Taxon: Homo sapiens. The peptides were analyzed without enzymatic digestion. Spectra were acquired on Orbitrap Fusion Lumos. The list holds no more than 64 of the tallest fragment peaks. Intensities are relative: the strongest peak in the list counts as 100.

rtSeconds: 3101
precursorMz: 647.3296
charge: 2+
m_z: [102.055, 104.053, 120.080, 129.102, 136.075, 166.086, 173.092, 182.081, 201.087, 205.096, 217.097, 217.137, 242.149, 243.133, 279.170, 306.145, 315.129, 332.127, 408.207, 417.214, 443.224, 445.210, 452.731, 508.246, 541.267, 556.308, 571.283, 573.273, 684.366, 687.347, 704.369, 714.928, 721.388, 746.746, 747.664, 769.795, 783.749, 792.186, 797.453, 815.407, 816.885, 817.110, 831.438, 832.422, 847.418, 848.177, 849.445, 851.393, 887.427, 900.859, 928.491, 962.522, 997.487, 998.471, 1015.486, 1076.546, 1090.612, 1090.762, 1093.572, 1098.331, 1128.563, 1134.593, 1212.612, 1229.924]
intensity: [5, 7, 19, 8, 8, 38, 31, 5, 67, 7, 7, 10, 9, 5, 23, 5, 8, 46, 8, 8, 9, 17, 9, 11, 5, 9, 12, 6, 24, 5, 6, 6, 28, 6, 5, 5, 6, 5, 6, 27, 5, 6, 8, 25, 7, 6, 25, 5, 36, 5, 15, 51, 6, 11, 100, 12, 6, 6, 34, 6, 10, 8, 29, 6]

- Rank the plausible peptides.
  AEMIQKGEQLF
How sure: secure

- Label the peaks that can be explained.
  - immonium E, 102.06
- immonium M, 104.05
- immonium F, 120.08
- y1, 166.09
- a2, 173.09
- b2, 201.09
- int. IQ, 242.15
- y2, 279.17
- int. GEQ, 315.13
- b3, 332.13
- a4, 417.21
- int. QKGE, 443.22
- b4, 445.21
- b9++, 508.25
- b5, 573.27
- y6, 721.39
- y7-H2O, 831.44
- y7-NH3, 832.42
- y7, 849.45
- b8, 887.43
- y8, 962.52
- b9, 1015.49
- y9-NH3, 1076.55
- y9, 1093.57
- b10, 1128.56

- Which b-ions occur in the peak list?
  b2, b3, b4, b5, b8, b9 and b10.

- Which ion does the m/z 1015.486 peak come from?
  The ion observed at m/z 1015.486 is b9. It represents the first 9 residues (AEMIQKGEQ), charge 1+.

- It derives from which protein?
  Sphingomyelin phosphodiesterase 4 (SMPD4, Q9NXE4), residues 518 to 528.

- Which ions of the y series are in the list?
  y1, y2, y6, y7, y8 and y9.